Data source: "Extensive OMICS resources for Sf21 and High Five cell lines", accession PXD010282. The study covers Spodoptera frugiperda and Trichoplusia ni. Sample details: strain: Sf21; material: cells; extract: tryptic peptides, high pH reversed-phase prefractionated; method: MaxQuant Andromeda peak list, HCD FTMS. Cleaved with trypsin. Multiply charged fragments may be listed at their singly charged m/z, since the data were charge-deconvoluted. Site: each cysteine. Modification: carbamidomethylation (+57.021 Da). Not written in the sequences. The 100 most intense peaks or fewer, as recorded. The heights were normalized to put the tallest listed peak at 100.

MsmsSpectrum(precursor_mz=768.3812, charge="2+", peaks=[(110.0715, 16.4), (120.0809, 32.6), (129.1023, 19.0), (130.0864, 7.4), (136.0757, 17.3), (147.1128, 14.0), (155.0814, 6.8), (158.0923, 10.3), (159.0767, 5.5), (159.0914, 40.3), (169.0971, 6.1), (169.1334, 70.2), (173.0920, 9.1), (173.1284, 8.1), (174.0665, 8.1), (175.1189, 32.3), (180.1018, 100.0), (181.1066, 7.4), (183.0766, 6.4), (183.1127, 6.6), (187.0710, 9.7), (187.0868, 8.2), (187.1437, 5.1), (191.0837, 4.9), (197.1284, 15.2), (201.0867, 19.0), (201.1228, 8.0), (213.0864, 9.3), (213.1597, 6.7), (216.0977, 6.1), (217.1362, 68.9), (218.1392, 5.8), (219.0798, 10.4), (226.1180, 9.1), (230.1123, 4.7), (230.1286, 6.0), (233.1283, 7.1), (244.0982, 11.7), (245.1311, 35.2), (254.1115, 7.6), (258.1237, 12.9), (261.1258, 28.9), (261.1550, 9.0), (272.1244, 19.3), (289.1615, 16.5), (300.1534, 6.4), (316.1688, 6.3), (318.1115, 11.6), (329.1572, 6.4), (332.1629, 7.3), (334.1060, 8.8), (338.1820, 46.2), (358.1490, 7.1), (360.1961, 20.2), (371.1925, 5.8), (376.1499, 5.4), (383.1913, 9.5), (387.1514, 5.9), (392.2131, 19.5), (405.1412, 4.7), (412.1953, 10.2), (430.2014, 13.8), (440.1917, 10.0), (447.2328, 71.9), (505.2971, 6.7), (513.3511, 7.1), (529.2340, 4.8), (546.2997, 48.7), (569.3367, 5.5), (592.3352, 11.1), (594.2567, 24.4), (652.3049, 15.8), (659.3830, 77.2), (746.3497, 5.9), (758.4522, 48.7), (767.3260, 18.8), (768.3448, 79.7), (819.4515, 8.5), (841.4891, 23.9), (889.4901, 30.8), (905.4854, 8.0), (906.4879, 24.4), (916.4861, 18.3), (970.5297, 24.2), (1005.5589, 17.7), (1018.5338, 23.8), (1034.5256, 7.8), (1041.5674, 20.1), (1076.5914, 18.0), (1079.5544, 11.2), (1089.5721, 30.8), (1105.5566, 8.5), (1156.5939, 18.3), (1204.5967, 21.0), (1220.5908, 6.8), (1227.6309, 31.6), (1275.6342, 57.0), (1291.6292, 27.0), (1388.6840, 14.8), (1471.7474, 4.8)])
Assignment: LM[+15.9949]ADAEMVLVSAGGR, 99%
Modified residues: oxidation on M2
Taxon: Spodoptera frugiperda
Order taken from the database: L1-M2
Matched peaks:
158.0923 y1-17
175.1189 y1
197.1284 b2-64
216.0977 int(SAG)
233.1283 a2
261.1258 b2
289.1615 y3
332.1629 b3
334.1060 int(M[+15.9949]AD)
360.1961 y4
383.1913 b4-64
387.1514 int(ADAE)
405.1412 int(M[+15.9949]ADA)
430.2014 y5-17
447.2328 y5
546.2997 y6
659.3830 y7
758.4522 y8
889.4901 y9
1018.5338 y10
1089.5721 y11
1204.5967 y12
1275.6342 y13